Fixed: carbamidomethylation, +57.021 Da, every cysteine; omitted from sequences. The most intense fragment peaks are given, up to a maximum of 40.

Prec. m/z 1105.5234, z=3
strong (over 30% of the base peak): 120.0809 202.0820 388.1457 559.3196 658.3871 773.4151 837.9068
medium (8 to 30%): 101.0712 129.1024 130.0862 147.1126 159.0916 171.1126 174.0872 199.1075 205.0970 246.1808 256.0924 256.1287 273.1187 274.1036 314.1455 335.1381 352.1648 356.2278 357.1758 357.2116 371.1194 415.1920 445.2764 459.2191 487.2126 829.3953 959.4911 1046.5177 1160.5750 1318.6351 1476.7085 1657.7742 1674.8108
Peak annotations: 101.0712 imm Q; 120.0809 imm F; 129.1024 y1-H2O; 130.0862 y1-NH3; 147.1126 y1; 159.0916 imm W; 171.1126 int(TP-CO); 174.0872 a2; 199.1075 int(TP); 202.0820 b2; 205.0970 int(FG); 246.1808 y2; 256.0924 b3-NH3; 256.1287 int(PTG); 273.1187 b3; 274.1036 int(SAD); 314.1455 int(NAQ); 352.1648 int(FGF); 356.2278 y3-H2O; 357.1758 int(TPTG); 357.2116 y3-NH3; 371.1194 b4-NH3; 388.1457 b4; 445.2764 y4; 459.2191 a5; 487.2126 b5; 559.3196 y5; 658.3871 y6; 773.4151 y7; 829.3953 y16-NH3^2+; 837.9068 y16^2+; 959.4911 y8; 1046.5177 y9; 1160.5750 y10; 1318.6351 y12; 1476.7085 y14; 1657.7742 y16-NH3; 1674.8108 y16
Assignment: NSADVSTVNSGGVFGFTPTGTGTNSWDVNAQVK (0.99)
Mods: none
Monoisotopic mass: 3313.5487 Da
Matched intensity: 97%
Backbone bonds with an ion: 16 of 32
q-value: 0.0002
Neutral mass: 3313.548 Da

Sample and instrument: The sample was prepared from Synechococcus elongatus PCC 7942 = FACHB-805. The study examines how thylakoid membranes and photosynthetic complexes are formed in the cyanobacterium Synechococcus elongatus PCC 7942. Thylakoid biogenesis was modulated by light: cultures were grown 14 days under growth light or high light, then the high-light culture was moved to low light for 5 days. Thylakoid membrane proteomes were compared across these stages by label-free quantification. Recorded for this sample: strain: PCC 7942; material: isolated thylakoid membranes; genotype: wild type; medium: BG11; treatment: growth light (40 µmol photons m-2 s-1); time: 14 days. The digesting enzyme was trypsin. The peptides were measured on Q Exactive.